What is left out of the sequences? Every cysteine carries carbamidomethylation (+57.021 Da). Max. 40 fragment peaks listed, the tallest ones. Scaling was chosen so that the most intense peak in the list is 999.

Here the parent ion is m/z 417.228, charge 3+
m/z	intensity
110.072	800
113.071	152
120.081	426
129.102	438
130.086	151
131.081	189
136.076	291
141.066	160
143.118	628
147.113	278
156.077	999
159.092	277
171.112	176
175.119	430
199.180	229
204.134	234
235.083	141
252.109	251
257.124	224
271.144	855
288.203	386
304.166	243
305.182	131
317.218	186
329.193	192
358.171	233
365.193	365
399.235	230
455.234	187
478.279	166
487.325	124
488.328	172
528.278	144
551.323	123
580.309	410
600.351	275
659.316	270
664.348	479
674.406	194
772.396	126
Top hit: ILNHIMAVTTH (prob. 99%)
Mods: none | Calculated mass: 1248.6649 Da | Matched intensity: 31% | Cleavages seen: 7 of 10 | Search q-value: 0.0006 | Source protein: NADH dehydrogenase [ubiquinone] iron-sulfur protein 2, mitochondrial (Ndufs2, Q91WD5) | Measured neutral mass: 1248.662 Da | Specificity: one end was not made by the enzyme
Peak annotations:
mz,ion
110.072,imm H
156.077,y1
199.180,a2
257.124,y2
358.171,y3
365.193,int(LNH)
455.234,y8++
478.279,b4
528.278,y5
659.316,y6
772.396,y7

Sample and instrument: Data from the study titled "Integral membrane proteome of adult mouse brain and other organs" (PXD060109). In terms of species, the sample is from Mus musculus. Label-free quantitative proteomics of integral membrane fractions from brain and other organs of adult wild-type mice, used to compare the abundance of calcium transport systems (PMCA, NCX, SERCA) across tissues. There is one run per tissue. Conditions of this sample: genotype: wild type; material: skeletal muscle; extract: integral membrane fraction (carbonate-extracted); time: adult. Digest: trypsin.